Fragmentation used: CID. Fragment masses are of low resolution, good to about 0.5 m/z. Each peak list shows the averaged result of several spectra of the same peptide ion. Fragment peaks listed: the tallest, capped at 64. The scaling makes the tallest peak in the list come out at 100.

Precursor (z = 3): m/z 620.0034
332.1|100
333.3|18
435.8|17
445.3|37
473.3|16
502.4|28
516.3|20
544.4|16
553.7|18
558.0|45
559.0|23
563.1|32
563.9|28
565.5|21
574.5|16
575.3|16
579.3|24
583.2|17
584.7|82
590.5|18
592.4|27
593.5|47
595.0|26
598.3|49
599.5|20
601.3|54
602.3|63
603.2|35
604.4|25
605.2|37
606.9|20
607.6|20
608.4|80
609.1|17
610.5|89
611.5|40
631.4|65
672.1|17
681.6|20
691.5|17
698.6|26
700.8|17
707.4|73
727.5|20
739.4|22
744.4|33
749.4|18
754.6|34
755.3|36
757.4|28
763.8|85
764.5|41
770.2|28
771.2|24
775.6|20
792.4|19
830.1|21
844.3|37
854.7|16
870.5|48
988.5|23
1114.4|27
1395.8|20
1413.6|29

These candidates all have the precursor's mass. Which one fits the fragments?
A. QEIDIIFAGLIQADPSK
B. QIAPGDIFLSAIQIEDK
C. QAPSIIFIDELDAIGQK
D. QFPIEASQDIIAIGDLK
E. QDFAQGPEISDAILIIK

C: QAPSIIFIDELDAIGQK.

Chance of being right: 99%
Peak assignments: 332.1 -> y3 | 435.8 -> b8++ | 445.3 -> y4 | 516.3 -> y5 | 558.0 -> b10++ | 592.4 -> b6-H2O | 610.5 -> b6 | 611.5 -> b6 M+1 | 631.4 -> y6 | 672.1 -> b12++ | 681.6 -> y12++ | 698.6 -> b13-H2O++ | 707.4 -> b13++ | 739.4 -> b7-H2O | 744.4 -> y7 | 757.4 -> b7 | 763.8 -> b14++ | 792.4 -> b15++ | 830.1 -> y15++ | 870.5 -> b8 | 988.5 -> y9 | 1114.4 -> b10 | 1395.8 -> b13-H2O | 1413.6 -> b13